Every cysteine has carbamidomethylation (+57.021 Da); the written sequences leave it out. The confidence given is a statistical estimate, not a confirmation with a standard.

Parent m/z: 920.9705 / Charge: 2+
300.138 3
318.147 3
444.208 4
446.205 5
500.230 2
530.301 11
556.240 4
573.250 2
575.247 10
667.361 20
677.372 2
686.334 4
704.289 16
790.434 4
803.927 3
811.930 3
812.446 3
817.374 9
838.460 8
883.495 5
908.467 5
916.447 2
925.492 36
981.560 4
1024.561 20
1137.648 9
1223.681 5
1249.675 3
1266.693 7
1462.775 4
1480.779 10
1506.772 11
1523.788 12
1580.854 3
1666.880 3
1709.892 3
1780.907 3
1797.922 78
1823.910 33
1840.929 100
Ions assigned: 300.14 b3-H2O, 318.15 b3, 444.21 internal SVQE, 446.21 b4, 500.23 internal QEEI, 530.30 y4, 575.25 b5, 667.36 y5, 704.29 b6, 811.93 y13(2+), 817.37 b7, 838.46 y6, 908.47 y7-NH3, 916.45 b8, 925.49 y7, 1024.56 y8, 1137.65 y9, 1266.69 y10, 1506.77 y12-NH3, 1523.79 y12, 1709.89 y14, 1840.93 prec
Rank 1: MSVQEEIVSK[+43.0058]HNQLR
Confidence: 0.90
Error: +0.2 ppm
Explained intensity: 64%
Backbone bonds with an ion: 11 of 14

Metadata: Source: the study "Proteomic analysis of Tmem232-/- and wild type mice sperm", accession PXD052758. The sample was obtained from Mus musculus. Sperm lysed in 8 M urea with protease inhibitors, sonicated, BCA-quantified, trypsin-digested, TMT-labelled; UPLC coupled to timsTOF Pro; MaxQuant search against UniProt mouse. Sample conditions: material: sperm from caudal epididymis; time: 8 weeks old; multiplexed genotypes: Tmem232 knockout and wild type. Proteins were subjected to digestion with trypsin. Acquired on timsTOF Pro. Peaks come from MaxQuant's processed lists, in which most multiply charged fragments are given as 1+.